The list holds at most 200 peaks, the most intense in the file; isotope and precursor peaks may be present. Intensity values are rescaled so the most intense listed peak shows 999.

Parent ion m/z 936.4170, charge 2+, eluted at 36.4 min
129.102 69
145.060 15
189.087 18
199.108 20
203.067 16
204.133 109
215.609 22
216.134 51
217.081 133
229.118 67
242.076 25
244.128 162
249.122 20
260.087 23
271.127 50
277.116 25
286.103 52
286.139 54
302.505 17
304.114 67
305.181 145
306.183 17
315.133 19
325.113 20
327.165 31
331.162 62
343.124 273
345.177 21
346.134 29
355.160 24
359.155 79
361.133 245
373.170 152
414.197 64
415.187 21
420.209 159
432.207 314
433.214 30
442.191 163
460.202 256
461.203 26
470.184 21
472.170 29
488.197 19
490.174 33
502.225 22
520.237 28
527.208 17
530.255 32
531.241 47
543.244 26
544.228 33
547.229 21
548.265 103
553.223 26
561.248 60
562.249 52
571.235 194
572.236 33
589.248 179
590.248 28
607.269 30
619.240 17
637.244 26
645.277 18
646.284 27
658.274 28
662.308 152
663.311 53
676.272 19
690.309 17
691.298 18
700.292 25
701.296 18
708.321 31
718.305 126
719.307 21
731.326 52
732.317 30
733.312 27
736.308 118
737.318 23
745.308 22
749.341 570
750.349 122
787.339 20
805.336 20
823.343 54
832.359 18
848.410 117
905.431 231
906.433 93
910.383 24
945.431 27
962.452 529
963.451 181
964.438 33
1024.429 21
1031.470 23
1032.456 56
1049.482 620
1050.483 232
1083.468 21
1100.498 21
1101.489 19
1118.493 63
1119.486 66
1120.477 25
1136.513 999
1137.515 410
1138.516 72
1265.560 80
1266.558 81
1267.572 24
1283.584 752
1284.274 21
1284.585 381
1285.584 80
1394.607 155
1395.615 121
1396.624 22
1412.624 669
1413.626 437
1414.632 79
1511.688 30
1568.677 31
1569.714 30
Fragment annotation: 204.13 = y2 +GK, 305.18 = y3 +T, 420.21 = y4 +D, 548.27 = y5 +Q, 662.31 = y6 +N, 749.34 = y7 +S, 848.41 = y8 +V, 905.43 = y9 +G, 962.45 = y10 +G, 1049.48 = y11 +S, 1136.51 = y12 +S, 1283.58 = y13 +F, 1412.62 = y14 +E, 1511.69 = y15 +V, 217.08 = b2 +TD, 304.11 = b3 +S, 361.13 = b4 +G, 460.20 = b5 +V, 589.25 = b6 +E, 736.31 = b7 +F, 823.34 = b8 +S, 910.38 = b9 +S, 129.10 = y1-H2O, 530.26 = y5-H2O, 531.24 = y5-NH3, 645.28 = y6-NH3, 731.33 = y7-H2O, 732.32 = y7-NH3, 945.43 = y10-NH3, 1031.47 = y11-H2O, 1032.46 = y11-NH3, 1119.49 = y12-NH3, 1265.56 = y13-H2O, 1266.56 = y13-NH3, 1394.61 = y14-H2O, 286.10 = b3-H2O, 343.12 = b4-H2O, 442.19 = b5-H2O, 571.24 = b6-H2O, 718.31 = b7-H2O, 805.34 = b8-H2O, 189.09 = a2, 432.21 = a5, 561.25 = a6, 708.32 = a7, 145.06 = int(SG), 203.07 = int(DS), 229.12 = int(VE), 242.08 = int(DSG-H2O), 244.13 = int(SGV), 249.12 = int(EF-CO), 260.09 = int(DSG), 277.12 = int(EF), 286.14 = int(GVE), 359.16 = int(DSGV), 373.17 = int(SGVE), 306.18 = y3 13C, 433.21 = a5 13C, 461.20 = b5 13C, 572.24 = b6-H2O 13C, 590.25 = b6 13C, 663.31 = y6 13C, 719.31 = b7-H2O 13C, 750.35 = y7 13C, 906.43 = y9 13C, 963.45 = y10 13C, 1050.48 = y11 13C, 1137.52 = y12 13C, 1138.52 = y12 13C2, 1284.59 = y13 13C, 1285.58 = y13 13C2, 1395.62 = y14-H2O 13C, 1396.62 = y14-H2O 13C2, 1413.63 = y14 13C, 1414.63 = y14 13C2
Call: TDSGVEFSSGGVSNQDTGK [0.99]
Mods: none
Calculated mass: 1870.8181 Da
Backbone bonds with an ion: 16 of 18
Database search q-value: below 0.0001
Protein: Voltage-dependent anion-selective channel protein 3 (100120516, A0A7M7GKF6)
Protein positions: 34-52
Observed mass: 1870.819 Da
Residues whose order the peaks leave open: T1-D2, G18-K19

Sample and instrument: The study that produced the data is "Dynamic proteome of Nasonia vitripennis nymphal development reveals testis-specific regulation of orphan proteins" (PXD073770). The sample was obtained from Nasonia vitripennis. Enzyme: trypsin. Spectra from Q Exactive HF.